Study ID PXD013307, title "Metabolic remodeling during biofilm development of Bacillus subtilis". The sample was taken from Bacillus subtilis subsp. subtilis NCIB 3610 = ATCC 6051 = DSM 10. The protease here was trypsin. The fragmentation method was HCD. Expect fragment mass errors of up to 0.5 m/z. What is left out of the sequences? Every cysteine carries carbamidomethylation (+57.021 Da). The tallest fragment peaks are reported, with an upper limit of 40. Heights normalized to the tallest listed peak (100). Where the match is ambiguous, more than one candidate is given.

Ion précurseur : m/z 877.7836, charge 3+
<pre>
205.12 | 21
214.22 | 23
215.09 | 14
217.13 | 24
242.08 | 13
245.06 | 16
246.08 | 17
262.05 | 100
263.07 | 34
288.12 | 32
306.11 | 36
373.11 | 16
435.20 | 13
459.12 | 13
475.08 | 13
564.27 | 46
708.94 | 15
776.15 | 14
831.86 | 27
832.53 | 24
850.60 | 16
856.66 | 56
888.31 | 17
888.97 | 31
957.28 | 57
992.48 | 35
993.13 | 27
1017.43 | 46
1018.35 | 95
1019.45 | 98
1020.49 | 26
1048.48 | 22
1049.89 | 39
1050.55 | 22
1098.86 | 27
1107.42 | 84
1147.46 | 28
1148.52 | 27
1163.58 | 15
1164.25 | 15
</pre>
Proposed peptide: GM(+15.99)TLNDAHIFVRPDQIKDEFIR, secure, 99%
Modified residues: oxidation on M2; Calculated monoisotopic mass: 2630.3275 Da; Precursor error: +0.6 ppm; Organism: Bacillus subtilis; Neutral mass: 2630.329 Da
Peak labels:
<pre>
205.12 | 21 <b2>
214.22 | 23 <n/a>
215.09 | 14 <n/a>
217.13 | 24 <n/a>
242.08 | 13 <n/a>
245.06 | 16 <n/a>
246.08 | 17 <n/a>
262.05 | 100 <n/a>
263.07 | 34 <n/a>
288.12 | 32 <y2>
306.11 | 36 <b3>
373.11 | 16 <n/a>
435.20 | 13 <y3>
459.12 | 13 <n/a>
475.08 | 13 <n/a>
564.27 | 46 <y4>
708.94 | 15 <y11^2+>
776.15 | 14 <y19^3+ or b20-H2O^3+>
831.86 | 27 <y13^2+>
832.53 | 24 <n/a>
850.60 | 16 <n/a>
856.66 | 56 <b15^2+>
888.31 | 17 <n/a>
888.97 | 31 <y14^2+>
957.28 | 57 <y15^2+>
992.48 | 35 <y16^2+>
993.13 | 27 <n/a>
1017.43 | 46 <n/a>
1018.35 | 95 <n/a>
1019.45 | 98 <n/a>
1020.49 | 26 <n/a>
1048.48 | 22 <y8>
1049.89 | 39 <y17^2+>
1050.55 | 22 <n/a>
1098.86 | 27 <b19^2+ or y18-NH3^2+>
1107.42 | 84 <y18^2+>
1147.46 | 28 <n/a>
1148.52 | 27 <n/a>
1163.58 | 15 <y9 or y19^2+>
1164.25 | 15 <n/a>
</pre>